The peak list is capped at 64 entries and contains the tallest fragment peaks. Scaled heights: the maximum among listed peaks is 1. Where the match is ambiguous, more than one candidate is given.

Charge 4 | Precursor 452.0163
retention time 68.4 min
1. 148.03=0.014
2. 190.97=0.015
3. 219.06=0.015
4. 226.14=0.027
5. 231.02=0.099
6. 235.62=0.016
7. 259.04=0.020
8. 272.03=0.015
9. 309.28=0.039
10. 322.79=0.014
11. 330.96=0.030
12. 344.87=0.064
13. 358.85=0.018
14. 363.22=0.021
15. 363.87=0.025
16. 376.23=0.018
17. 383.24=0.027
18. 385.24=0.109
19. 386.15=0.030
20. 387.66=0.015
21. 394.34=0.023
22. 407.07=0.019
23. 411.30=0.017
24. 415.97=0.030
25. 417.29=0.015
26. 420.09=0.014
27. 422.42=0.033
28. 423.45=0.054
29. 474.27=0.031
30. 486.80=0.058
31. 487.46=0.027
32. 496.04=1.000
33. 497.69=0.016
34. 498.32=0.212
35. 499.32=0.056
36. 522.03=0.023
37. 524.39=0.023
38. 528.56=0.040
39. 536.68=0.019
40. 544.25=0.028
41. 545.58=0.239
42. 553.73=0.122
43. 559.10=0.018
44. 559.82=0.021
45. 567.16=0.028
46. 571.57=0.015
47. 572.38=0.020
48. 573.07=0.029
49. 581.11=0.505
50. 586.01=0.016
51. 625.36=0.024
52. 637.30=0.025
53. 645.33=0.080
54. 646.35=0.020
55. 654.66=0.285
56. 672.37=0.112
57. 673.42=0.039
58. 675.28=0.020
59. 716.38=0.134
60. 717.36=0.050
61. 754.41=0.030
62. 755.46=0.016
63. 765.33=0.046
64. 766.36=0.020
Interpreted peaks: {"637.30": "y5", "765.33": "y6 +K", "383.24": "y6(2+)", "496.04": "y8(2+) +PK", "545.58": "y9(2+) +V", "581.11": "y10(2+) +A", "654.66": "y11(2+) +F", "385.24": "b3 +DRL", "498.32": "b4 +L", "645.33": "b5 +F", "716.38": "b6 +A", "553.73": "b14(3+)", "386.15": "b3 13C", "499.32": "b4 13C", "646.35": "b5 13C", "717.36": "b6 13C", "766.36": "y6 13C"}
Rank 1: DRLLFAVPKKGRLYE - almost certain, 99%
Modifications: none | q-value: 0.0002 | Protein: ATP phosphoribosyltransferase (his1, P40373) | Species: Schizosaccharomyces pombe | Observed mass: 1804.036 Da | Residues whose order the peaks leave open: D1-L3, P8-K9, G11-Y14

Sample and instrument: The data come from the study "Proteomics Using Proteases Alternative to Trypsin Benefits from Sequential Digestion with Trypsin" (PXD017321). The sample under study is from Schizosaccharomyces pombe OY26. The sample: strain: oy26; material: whole cell lysate; extract: in-gel digest with GluC. Protein cleavage by Glu-C. Setup: LTQ Orbitrap Elite, CID. The fragment scans are low resolution (about ±0.5 m/z).